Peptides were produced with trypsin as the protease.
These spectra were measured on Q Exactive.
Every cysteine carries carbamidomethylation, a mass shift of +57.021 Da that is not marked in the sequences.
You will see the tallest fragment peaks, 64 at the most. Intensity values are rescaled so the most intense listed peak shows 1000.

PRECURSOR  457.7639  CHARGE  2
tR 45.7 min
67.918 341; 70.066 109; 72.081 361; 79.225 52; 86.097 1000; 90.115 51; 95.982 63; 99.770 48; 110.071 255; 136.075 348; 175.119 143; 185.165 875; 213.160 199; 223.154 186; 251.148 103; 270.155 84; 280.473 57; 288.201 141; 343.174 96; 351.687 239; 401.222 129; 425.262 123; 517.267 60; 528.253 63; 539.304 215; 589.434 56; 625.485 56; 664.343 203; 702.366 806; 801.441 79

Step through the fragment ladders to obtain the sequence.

The precursor at m/z 457.7639, charge 2+, has a neutral mass of 913.513 Da.

The y-ion series, read from the C-terminus, with a start of 19.018 (water plus a proton):
y1 175.119: +156.101 = R
y2 288.201: +113.082 = L/I
y3 425.262: +137.061 = H
y4 539.304: +114.042 = N
y5 702.366: +163.062 = Y
y6 801.441: +99.075 = V
MH+ minus the last y ion: 113.08 = L/I

Matched to LVYNHLR, 913.513 Da calc. The mass differences alone cannot distinguish L from I.

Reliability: confident, 99%
Explained peaks:
  72.081 imm. V
  86.097 imm. L/I
  110.071 imm. H
  136.075 imm. Y
  175.119 y1
  185.165 a2
  213.160 b2
  223.154 internal-HL-CO
  251.148 internal-HL
  270.155 y4 2+
  288.201 y2
  343.174 y5-NH3 2+
  351.687 y5 2+
  401.222 y6 2+
  425.262 y3
  528.253 internal-YNHL
  539.304 y4
  702.366 y5
  801.441 y6